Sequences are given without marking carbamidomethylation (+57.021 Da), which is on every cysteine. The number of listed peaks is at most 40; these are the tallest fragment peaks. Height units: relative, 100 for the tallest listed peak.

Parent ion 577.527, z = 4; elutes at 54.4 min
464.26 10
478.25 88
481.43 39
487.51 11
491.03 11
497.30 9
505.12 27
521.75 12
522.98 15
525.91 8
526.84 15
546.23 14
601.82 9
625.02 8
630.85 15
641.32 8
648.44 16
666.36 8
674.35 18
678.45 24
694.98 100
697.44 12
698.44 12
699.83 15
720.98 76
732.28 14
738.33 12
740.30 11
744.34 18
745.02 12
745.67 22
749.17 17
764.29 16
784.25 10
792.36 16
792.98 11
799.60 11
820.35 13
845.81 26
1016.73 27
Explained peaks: 505.12 y5 | 820.35 y8 | 546.23 y11²⁺ | 666.36 b11²⁺ | 694.98 b12²⁺ | 744.34 b13²⁺ | 525.91 b14³⁺ | 1016.73 b19²⁺ | 720.98 b20³⁺
Assignment: SKRPHMVYCGDGVSDLSAAKE [high]
Formula: C96H155N29O33S2; Share of listed intensity explained: 36%; Backbone bonds with an ion: 8 of 20; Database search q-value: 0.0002; From protein: Pdp3-interacting factor 1 (ptf1, Q9P6N2); Protein's organism: Schizosaccharomyces pombe; Stretches of unproven order: S1-G10, D15-L16, S17-A19

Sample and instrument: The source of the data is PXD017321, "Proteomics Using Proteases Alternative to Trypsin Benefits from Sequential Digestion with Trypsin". The sample material stems from Schizosaccharomyces pombe OY26. Recorded for this sample: strain: oy26; material: whole cell lysate; extract: in-gel digest with GluC. Enzymatic digestion was performed using Glu-C. Instrument: LTQ Orbitrap Elite, CID. Fragment masses are of low resolution, good to about 0.5 m/z.